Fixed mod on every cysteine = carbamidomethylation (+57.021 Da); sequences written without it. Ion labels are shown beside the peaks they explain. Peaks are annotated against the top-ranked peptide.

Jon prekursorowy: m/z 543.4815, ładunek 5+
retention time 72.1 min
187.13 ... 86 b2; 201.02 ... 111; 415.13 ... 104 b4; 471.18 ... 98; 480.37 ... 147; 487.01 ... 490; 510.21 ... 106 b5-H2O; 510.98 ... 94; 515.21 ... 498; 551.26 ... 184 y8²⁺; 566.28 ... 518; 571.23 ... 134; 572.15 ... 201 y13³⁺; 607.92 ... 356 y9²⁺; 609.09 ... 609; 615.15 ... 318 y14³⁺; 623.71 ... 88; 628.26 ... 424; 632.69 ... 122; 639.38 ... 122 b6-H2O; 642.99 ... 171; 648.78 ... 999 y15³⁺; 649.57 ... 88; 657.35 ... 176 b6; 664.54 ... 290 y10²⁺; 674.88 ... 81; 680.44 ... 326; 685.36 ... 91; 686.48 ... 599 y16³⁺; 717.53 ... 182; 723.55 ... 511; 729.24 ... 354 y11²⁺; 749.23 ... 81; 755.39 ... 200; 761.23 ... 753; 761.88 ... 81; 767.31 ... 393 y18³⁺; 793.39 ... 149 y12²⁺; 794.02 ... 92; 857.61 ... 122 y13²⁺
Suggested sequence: SVDILELTEQEELLQFHYHTLR
Probability correct: 99%
PTMs: none; Chemical formula: C122H189N31O39; Calculated monoisotopic mass: 2712.3759 Da; Precursor error: -1.8 ppm; Matched intensity: 43%; Backbone bonds with an ion: 11 of 21; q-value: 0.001; Measured neutral mass: 2712.371 Da; Stretches of unproven order: S1-V2, D3-I4, L5-E6, Q15-R22

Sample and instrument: Species listed for the study: Mus musculus and Rattus norvegicus. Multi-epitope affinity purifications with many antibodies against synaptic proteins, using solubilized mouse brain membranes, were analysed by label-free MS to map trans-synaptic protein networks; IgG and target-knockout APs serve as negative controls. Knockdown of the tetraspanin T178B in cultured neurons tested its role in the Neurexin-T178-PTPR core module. Sample conditions: material: brain membrane fraction; treatment: affinity purification with anti-GBRG2; method: Orbitrap Elite, CID top10. Proteins were proteolysed with trypsin. Fragment m/z values are accurate only to about 0.5.